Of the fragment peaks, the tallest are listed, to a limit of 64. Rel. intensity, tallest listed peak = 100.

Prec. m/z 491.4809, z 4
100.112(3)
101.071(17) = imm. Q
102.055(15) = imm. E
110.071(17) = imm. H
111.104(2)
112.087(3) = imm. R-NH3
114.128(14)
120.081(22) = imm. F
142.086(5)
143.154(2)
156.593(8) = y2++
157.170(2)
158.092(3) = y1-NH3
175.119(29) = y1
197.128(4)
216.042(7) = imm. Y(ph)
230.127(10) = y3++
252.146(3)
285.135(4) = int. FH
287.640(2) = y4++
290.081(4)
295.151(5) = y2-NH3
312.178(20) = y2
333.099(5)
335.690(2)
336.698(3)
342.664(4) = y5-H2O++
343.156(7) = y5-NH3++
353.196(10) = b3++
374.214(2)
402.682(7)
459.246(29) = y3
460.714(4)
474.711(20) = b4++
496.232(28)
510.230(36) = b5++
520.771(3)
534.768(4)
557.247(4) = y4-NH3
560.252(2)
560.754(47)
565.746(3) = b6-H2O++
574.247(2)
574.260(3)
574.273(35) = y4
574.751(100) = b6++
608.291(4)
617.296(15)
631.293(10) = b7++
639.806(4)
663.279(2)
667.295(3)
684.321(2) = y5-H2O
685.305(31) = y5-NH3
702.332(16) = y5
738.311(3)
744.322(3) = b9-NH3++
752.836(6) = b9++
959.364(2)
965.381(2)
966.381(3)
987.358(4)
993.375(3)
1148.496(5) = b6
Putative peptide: [TMTpro]-ERDY[Phospho]AEIQDFHR
Confidence: 99%
Modifications: a TMTpro tag on the N-terminus and phosphorylation on Y4
Formula: C76[13C]7H125N22[15N]2O29P
Error: -0.6 ppm
Protein match: Partitioning defective 3 homolog (PARD3, Q8TEW0)
Position in protein: 1077-1088
Protein's organism: Homo sapiens
Observed mass: 1961.894 Da

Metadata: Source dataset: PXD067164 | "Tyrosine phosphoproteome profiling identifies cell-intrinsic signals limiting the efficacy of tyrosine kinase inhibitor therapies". Species of origin: Homo sapiens. The sample: material: cultured cancer cells; medium: RPMI-1640 with 10% FBS; extract: phosphotyrosine peptide immunoprecipitation then Fe-NTA enrichment. Digest: trypsin. Acquired on Orbitrap Exploris 480 with HCD.